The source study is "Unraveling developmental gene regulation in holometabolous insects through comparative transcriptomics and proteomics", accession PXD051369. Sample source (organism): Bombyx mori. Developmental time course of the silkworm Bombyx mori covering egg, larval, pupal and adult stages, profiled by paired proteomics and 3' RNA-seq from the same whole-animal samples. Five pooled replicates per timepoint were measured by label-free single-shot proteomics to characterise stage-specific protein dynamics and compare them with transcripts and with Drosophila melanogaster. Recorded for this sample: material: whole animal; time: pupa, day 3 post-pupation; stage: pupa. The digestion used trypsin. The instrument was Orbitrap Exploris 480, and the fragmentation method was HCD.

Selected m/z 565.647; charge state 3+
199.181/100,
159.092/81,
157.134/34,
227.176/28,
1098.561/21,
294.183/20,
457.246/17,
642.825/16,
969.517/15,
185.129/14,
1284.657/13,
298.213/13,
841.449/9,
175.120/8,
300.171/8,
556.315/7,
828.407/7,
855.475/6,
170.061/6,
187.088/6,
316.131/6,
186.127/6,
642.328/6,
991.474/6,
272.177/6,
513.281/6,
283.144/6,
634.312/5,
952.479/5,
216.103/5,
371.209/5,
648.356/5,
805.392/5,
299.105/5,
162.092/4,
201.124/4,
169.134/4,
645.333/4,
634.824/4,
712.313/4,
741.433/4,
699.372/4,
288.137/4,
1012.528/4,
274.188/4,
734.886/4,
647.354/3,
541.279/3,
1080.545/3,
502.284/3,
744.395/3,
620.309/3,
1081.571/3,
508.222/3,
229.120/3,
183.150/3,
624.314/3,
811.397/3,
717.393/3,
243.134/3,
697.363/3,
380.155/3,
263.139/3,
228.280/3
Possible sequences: {"LIALWENNK(cam)VYFK": "strong"}
PTMs: carbamidomethylation on K9
Elemental formula: C82H123N19O20
Theoretical neutral mass: 1693.9192 Da
Bond coverage: 10 of 12
Order taken from the database: F12-K13
Ion assignments:
199.181/100 (a2),
159.092/81 (immonium W),
157.134/34 (int IA-CO),
227.176/28 (b2),
1098.561/21 (y8),
294.183/20 (y2),
457.246/17 (y3),
642.825/16 (y9^2),
969.517/15 (y7),
185.129/14 (int IA),
1284.657/13 (unknown),
298.213/13 (b3),
841.449/9 (unknown),
175.120/8 (unknown),
300.171/8 (int LW),
556.315/7 (y4),
828.407/7 (unknown),
855.475/6 (y6),
170.061/6 (unknown),
187.088/6 (unknown),
316.131/6 (int WE),
186.127/6 (unknown),
642.328/6 (unknown),
991.474/6 (unknown),
272.177/6 (int LW-CO),
513.281/6 (int NNK(cam)V),
283.144/6 (unknown),
634.312/5 (y9-NH3^2),
952.479/5 (unknown),
216.103/5 (unknown),
371.209/5 (int ALW),
648.356/5 (unknown),
805.392/5 (unknown),
299.105/5 (unknown),
162.092/4 (unknown),
201.124/4 (unknown),
169.134/4 (unknown),
645.333/4 (unknown),
634.824/4 (unknown),
712.313/4 (unknown),
741.433/4 (y5),
699.372/4 (y10^2),
288.137/4 (int WE-CO),
1012.528/4 (unknown),
274.188/4 (unknown),
734.886/4 (y11^2),
647.354/3 (unknown),
541.279/3 (unknown),
1080.545/3 (y8-H2O),
502.284/3 (unknown),
744.395/3 (unknown),
620.309/3 (unknown),
1081.571/3 (unknown),
508.222/3 (unknown),
229.120/3 (unknown),
183.150/3 (unknown),
624.314/3 (unknown),
811.397/3 (unknown),
717.393/3 (unknown),
243.134/3 (unknown),
697.363/3 (unknown),
380.155/3 (unknown),
263.139/3 (int VY),
228.280/3 (unknown)